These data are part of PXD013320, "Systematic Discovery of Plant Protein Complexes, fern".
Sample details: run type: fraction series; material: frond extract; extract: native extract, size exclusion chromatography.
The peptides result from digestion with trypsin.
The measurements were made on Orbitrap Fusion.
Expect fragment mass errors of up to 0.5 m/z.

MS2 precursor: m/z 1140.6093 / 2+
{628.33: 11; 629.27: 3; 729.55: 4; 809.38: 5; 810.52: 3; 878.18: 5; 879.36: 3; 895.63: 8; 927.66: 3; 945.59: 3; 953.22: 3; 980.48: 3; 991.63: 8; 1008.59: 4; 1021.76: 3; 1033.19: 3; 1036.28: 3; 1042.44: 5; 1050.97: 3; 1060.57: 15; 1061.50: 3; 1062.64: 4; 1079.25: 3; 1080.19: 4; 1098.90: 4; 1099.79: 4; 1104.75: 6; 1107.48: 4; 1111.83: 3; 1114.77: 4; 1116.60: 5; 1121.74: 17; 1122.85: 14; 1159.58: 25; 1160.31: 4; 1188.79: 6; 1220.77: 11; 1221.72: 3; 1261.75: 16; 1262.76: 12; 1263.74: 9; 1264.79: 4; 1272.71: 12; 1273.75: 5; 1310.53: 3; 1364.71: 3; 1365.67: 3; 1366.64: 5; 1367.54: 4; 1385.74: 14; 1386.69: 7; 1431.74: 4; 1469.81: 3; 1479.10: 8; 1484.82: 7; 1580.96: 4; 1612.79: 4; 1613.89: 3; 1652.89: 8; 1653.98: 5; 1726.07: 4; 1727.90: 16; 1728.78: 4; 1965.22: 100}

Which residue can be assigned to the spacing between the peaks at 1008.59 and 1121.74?
Between the peaks lies a gap of 113.15, matching leucine or isoleucine (L/I), for which the residue mass is 113.08.

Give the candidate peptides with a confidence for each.
NIAQQLQVLIVDTDTPPEGTK
Chance of being right: 99%

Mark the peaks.
ion	m/z
y6	628.33
y6+i	629.27
y7	729.55
b8	895.63
y9	945.59
b9-NH3	991.63
b9	1008.59
y10-H2O	1042.44
y10	1060.57
y10+i	1061.50
b10-NH3	1104.75
b10	1121.74
b10+i	1122.85
y11	1159.58
b11	1220.77
b11+i	1221.72
y12	1272.71
y12+i	1273.75
y13	1385.74
y13+i	1386.69
y14	1484.82
y15	1612.79
y15+i	1613.89
b15	1652.89
b15+i	1653.98
y16	1726.07

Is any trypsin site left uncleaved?
No missed sites.

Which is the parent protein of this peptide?
4-coumarate--CoA ligase (KP509_33G041000, A0A8T2QPB9), residues 152 to 172.

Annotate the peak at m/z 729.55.
m/z 729.55 is y7: the last 7 residues (TPPEGTK), charge 1+.